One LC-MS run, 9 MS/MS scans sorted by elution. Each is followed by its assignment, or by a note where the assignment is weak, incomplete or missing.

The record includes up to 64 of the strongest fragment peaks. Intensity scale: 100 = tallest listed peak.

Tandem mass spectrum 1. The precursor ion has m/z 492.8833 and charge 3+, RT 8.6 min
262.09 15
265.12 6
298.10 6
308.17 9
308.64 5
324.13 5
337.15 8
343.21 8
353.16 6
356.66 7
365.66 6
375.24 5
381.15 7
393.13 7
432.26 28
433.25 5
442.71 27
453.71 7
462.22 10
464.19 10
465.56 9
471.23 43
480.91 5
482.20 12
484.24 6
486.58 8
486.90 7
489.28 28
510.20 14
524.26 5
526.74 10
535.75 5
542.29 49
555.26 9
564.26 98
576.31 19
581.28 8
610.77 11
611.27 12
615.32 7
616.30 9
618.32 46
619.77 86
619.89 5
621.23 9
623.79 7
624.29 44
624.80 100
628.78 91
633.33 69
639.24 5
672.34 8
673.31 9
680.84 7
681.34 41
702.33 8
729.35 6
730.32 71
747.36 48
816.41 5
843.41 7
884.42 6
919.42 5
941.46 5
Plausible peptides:
- GYEGEGHEGEGSIR - very high
PTMs: none
Theoretical neutral mass: 1475.6277 Da
Mass error: +0.3 ppm
Taxon: Myxococcus xanthus
Specificity: one end was not made by the enzyme
Fragment matches:
324.13	internal-EGH
375.24	y3
381.15	internal-GEGH
432.26	y4
442.71	y8²⁺
462.22	y9-H2O²⁺
471.23	y9²⁺
526.74	y10-H2O²⁺
535.75	y10²⁺
555.26	y11-H2O²⁺
564.26	y11²⁺
618.32	y6
619.77	y12-H2O²⁺
628.78	y12²⁺
729.35	y7-H2O
747.36	y7
884.42	y8

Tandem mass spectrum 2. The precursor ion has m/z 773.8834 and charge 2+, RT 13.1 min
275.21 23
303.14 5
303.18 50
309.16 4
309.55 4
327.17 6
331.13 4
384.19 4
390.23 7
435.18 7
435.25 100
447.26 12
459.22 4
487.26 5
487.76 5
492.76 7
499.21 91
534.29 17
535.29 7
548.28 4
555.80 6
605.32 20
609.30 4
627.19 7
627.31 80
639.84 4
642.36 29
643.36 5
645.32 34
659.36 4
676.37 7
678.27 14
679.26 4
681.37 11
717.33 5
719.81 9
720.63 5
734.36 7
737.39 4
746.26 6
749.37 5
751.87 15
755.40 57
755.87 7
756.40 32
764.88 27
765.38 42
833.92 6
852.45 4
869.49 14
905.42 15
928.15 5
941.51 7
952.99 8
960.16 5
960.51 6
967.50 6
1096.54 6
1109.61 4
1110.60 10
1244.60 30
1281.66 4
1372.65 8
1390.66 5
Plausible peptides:
- FTGQEDARPLEQR - moderate
Fragment matches:
303.18	y2
435.25	y7²⁺
492.76	y8²⁺
548.28	y9-H2O²⁺
642.36	y5
678.27	b6
764.88	precursor-H2O²⁺
765.38	precursor-NH3²⁺
869.49	y7
905.42	b8
967.50	y8-NH3
1096.54	y9-NH3
1244.60	b11
1372.65	b12

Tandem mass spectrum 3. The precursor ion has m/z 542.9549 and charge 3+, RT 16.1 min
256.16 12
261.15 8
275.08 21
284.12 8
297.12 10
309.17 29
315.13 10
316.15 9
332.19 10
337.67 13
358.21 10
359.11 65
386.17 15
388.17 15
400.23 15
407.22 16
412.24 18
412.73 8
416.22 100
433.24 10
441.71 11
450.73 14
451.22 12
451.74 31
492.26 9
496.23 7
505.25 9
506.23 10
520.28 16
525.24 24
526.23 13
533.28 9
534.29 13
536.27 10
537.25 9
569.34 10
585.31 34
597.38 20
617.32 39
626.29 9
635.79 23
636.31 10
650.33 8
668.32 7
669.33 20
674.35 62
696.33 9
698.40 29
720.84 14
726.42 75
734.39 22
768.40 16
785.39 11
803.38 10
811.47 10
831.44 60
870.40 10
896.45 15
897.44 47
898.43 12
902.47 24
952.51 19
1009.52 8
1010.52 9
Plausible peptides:
- VLRIDEPEGPSTAGGK at M+1 - very high
PTMs: none
Theoretical neutral mass: 1624.8420 Da
Taxon: Myxococcus xanthus
Fragment matches:
261.15	y3
284.12	internal-PEG
309.17	y7²⁺
332.19	y4
337.67	y8²⁺
412.24	b7²⁺
433.24	y5
441.71	y10-H2O²⁺
450.73	y10²⁺
506.23	y11-H2O²⁺
520.28	y6
597.38	b5
617.32	y7
674.35	y8
726.42	b6
785.39	y9-H2O
803.38	y9
952.51	b8
1009.52	b9

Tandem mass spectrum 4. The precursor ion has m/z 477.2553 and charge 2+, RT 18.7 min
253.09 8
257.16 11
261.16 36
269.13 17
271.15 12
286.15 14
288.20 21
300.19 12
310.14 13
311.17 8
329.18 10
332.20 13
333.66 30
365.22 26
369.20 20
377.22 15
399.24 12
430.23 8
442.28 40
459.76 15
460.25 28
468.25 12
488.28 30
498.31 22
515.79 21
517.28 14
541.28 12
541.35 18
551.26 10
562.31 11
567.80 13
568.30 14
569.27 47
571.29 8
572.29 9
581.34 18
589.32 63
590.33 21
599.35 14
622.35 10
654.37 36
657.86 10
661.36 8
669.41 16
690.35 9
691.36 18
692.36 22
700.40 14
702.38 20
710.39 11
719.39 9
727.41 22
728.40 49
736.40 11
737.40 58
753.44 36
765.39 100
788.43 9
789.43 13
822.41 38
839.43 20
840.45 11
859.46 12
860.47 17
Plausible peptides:
- ERPEGPVGL - high
PTMs: none
Theoretical neutral mass: 952.4978 Da
Mass error: -1.8 ppm
Taxon: Myxococcus xanthus
Specificity: one end was not made by the enzyme
Fragment matches:
269.13	b2-NH3
286.15	b2
311.17	internal-GPVG
333.66	b6²⁺
468.25	precursor-H2O²⁺
551.26	b5-H2O
569.27	b5
737.40	a7
765.39	b7
822.41	b8

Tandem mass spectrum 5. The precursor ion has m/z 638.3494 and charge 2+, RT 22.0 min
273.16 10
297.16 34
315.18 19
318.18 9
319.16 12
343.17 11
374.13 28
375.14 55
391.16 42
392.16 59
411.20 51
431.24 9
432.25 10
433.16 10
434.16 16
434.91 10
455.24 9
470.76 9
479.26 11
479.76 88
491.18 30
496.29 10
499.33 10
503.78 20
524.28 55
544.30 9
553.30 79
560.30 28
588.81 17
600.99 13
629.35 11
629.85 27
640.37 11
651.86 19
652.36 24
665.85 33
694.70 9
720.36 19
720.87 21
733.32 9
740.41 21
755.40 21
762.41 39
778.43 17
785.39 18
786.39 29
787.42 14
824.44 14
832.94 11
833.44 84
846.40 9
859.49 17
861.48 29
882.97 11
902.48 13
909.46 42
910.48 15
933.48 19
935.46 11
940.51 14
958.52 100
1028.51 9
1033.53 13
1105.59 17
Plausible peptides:
- AVFPVSLKDN[Deamidated]GK - very low
Fragment matches:
318.18	b3
319.16	y3
431.24	y8²⁺
470.76	b9-NH3²⁺
479.76	y9²⁺
496.29	b5-H2O
544.30	y10-H2O²⁺
553.30	y10²⁺
629.35	precursor-H2O²⁺
629.85	precursor-NH3²⁺
640.37	internal-PVSLKD
762.41	y7
861.48	y8
940.51	b9-NH3
958.52	y9
1105.59	y10

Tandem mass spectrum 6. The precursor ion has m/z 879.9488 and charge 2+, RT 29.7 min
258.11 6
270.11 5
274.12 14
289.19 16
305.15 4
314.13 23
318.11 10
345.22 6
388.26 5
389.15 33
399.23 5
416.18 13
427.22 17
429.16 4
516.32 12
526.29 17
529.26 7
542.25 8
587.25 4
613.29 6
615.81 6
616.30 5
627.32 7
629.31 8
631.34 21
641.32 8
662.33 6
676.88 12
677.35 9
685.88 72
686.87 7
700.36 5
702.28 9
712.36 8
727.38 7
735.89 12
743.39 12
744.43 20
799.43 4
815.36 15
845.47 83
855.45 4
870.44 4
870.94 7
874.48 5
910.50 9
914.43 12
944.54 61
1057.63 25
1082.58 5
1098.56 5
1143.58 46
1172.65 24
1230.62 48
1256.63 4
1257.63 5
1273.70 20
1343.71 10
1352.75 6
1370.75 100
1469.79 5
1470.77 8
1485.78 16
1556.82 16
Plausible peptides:
- AMADPTDLVTLDQVAAK - very high
PTMs: none
Theoretical neutral mass: 1757.8870 Da
Mass error: -2.2 ppm
Taxon: Myxococcus xanthus
Specificity: one end was not made by the enzyme
Fragment matches:
274.12	b3
289.19	y3
314.13	internal-DPT
318.11	internal-MAD
388.26	y4
389.15	b4
427.22	internal-PTDL
429.16	internal-DPTD
516.32	y5
526.29	internal-PTDLV
587.25	b6
631.34	y6
676.88	y13-H2O²⁺
685.88	y13²⁺
702.28	b7
743.39	y14²⁺
744.43	y7
815.36	b8
845.47	y8
870.94	precursor-H2O²⁺
914.43	b9
944.54	y9
1057.63	y10
1172.65	y11
1273.70	y12
1352.75	y13-H2O
1370.75	y13
1485.78	y14
1556.82	y15

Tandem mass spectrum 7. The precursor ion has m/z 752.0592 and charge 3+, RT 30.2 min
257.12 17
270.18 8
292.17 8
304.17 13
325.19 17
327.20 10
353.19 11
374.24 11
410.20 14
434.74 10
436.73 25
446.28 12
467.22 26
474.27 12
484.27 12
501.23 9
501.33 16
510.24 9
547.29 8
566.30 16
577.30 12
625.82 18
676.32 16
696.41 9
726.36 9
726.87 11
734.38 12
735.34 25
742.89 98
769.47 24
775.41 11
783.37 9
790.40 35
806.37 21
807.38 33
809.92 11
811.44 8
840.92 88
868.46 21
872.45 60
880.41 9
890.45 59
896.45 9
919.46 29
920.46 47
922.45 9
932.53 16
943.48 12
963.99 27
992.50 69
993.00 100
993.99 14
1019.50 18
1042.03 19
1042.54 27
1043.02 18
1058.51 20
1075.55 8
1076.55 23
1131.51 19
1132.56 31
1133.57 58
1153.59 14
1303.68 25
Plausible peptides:
- GIVGFVTGAGFVESNTTDGLRR at M+1 - high
PTMs: none
Theoretical neutral mass: 2252.1549 Da
Taxon: Myxococcus xanthus
Fragment matches:
270.18	b3
304.17	internal-VGF
327.20	b4
474.27	b5
501.33	y4
726.36	y13²⁺
726.87	y13²⁺ isotope
790.40	y15²⁺
840.92	y16²⁺
890.45	y17²⁺
963.99	y18²⁺
992.50	y19²⁺
993.00	y19²⁺ isotope
1042.03	y20²⁺
1042.54	y20²⁺ isotope
1303.68	b14-H2O

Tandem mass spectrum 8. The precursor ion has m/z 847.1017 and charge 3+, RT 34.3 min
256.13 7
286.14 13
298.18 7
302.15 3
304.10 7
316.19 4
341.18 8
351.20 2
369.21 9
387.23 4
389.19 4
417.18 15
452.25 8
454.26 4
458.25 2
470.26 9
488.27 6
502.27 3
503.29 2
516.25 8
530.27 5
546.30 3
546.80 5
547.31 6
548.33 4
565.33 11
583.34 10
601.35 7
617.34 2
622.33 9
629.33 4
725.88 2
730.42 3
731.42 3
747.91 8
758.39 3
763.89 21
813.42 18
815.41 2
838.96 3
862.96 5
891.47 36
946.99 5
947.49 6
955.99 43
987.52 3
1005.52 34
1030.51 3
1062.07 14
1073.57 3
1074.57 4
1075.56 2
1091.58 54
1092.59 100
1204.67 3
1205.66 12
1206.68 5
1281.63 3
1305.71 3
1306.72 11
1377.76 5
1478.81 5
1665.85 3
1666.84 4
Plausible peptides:
- LDGMLVEGVVPADALSGGPFRPDAR - high
PTMs: none
Theoretical neutral mass: 2538.2901 Da
Mass error: -2.7 ppm
Taxon: Myxococcus xanthus
Specificity: one end was not made by the enzyme
Fragment matches:
286.14	b3
302.15	internal-GML
304.10	internal-DGM
389.19	a4
417.18	b4
458.25	internal-GPFR
502.27	a5
530.27	b5
622.33	y12²⁺
629.33	b6
763.89	y15²⁺
813.42	y16²⁺
862.96	y17²⁺
891.47	y18²⁺
946.99	y19-H2O²⁺
947.49	y19-NH3²⁺
955.99	y19²⁺
1005.52	y20²⁺
1062.07	y21²⁺
1092.59	b11-H2O

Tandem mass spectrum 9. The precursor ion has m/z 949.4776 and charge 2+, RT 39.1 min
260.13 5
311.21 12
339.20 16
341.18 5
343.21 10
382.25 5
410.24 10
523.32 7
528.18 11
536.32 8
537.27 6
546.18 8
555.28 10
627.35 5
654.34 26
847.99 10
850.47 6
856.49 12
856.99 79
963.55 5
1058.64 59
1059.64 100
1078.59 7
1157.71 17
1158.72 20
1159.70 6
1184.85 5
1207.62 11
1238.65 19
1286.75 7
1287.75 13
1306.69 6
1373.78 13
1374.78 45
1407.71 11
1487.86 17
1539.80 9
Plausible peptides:
- TGTVMTVEDLFFNVPAR at M+1 - high
PTMs: none
Theoretical neutral mass: 1895.9451 Da
Taxon: Myxococcus xanthus
Fragment matches:
260.13	b3
341.18	b4-H2O
343.21	y3
850.47	y7
963.55	y8
1078.59	y9
1207.62	y10
1306.69	y11
1407.71	y12

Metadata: In terms of species, the sample is from Myxococcus xanthus DK 1622. Conditions of this sample: strain: DK1622 background; material: cells. Enzyme used for proteolysis: trypsin. MS instrument: Orbitrap Exploris 480 | fragmentation: HCD.